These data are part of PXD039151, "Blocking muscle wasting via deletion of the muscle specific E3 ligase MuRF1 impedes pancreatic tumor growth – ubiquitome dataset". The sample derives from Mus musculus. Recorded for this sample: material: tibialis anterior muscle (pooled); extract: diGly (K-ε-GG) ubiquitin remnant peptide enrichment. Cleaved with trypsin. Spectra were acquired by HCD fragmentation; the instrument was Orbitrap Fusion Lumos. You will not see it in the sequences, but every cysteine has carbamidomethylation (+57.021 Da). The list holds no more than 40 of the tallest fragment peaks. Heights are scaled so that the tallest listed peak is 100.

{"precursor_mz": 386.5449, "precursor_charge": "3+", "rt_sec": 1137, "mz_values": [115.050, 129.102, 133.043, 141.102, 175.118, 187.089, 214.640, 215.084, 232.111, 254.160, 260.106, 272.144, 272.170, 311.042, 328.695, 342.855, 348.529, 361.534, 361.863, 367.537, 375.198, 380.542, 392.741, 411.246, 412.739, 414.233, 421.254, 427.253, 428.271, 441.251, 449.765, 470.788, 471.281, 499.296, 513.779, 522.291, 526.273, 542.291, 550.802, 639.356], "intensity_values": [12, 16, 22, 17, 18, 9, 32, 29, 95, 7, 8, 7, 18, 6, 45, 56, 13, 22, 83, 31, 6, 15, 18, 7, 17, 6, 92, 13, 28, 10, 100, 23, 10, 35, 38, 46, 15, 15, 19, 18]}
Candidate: CVK[GG]LDRPR, probability 99%
Modified residues: a diglycine remnant of ubiquitin on K3 | Calculated mass: 1156.6135 Da | Precursor error: -0.6 ppm | Cleavages seen: 6 of 7 | Observed mass: 1156.613 Da | Order taken from the database: L4-D5
Labelled peaks:
y1 +R 175.118
y2 +P 272.170
y3 +R 428.271
y3²⁺ 214.640
y5²⁺ +LD 328.695
y6²⁺ +K[GG] 449.765
y7²⁺ +V 499.296
b2 +CV 260.106
y2-H2O 254.160
y3-NH3 411.246
y4-NH3 526.273
y5-NH3 639.356
y6-NH3²⁺ 441.251
a1 133.043
a2 232.111
prec-H2O³⁺ 380.542